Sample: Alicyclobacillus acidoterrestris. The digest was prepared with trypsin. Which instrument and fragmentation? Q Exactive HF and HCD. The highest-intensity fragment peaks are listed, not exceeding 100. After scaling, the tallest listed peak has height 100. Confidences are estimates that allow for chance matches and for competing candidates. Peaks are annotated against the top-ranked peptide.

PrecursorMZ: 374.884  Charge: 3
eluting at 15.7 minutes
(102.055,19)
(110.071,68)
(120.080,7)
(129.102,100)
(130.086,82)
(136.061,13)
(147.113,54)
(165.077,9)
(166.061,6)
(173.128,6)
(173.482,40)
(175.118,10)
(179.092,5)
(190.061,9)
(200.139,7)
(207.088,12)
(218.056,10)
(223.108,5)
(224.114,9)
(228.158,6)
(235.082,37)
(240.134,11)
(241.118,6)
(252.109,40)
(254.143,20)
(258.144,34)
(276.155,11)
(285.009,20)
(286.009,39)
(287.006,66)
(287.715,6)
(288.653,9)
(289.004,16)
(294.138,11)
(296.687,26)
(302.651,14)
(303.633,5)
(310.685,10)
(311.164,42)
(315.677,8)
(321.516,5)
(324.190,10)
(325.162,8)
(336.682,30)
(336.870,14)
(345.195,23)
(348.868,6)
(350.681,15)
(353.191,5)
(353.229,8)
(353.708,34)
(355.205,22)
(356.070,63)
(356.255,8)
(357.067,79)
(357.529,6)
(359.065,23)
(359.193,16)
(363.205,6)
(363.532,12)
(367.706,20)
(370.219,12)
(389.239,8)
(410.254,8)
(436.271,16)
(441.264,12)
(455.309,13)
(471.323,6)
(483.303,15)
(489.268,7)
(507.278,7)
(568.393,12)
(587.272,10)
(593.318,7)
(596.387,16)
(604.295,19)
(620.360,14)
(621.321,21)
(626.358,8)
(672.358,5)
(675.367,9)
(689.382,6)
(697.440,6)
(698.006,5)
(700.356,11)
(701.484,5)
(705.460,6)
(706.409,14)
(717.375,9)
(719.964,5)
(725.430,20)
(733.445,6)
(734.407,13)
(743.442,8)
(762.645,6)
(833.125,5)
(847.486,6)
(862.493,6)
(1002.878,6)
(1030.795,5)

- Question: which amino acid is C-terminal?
  Lysine, i.e. K.

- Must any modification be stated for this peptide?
  Nope.

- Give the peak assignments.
  147.113 y1 +K, 276.155 y2 +E, 389.239 y3 +L, 436.271 y7^2, 336.870 y8^3 +H, 252.109 b2 +NH, 507.278 b4 +VR, 254.143 b4^2, 621.321 b5 +N, 311.164 b5^2, 734.407 b6 +I, 367.706 b6^2, 847.486 b7 +L, 129.102 y1-H2O, 130.086 y1-NH3, 258.144 y2-H2O, 235.082 b2-NH3, 489.268 b4-H2O, 604.295 b5-NH3, 302.651 b5-NH3^2, 717.375 b6-NH3, 359.193 b6-NH3^2, 224.114 a2, 706.409 a6, 370.219 internal VRN, 483.303 internal VRNI, 102.055 immonium E, 110.071 immonium H

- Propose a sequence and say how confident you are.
  NHVRNILEK (confident)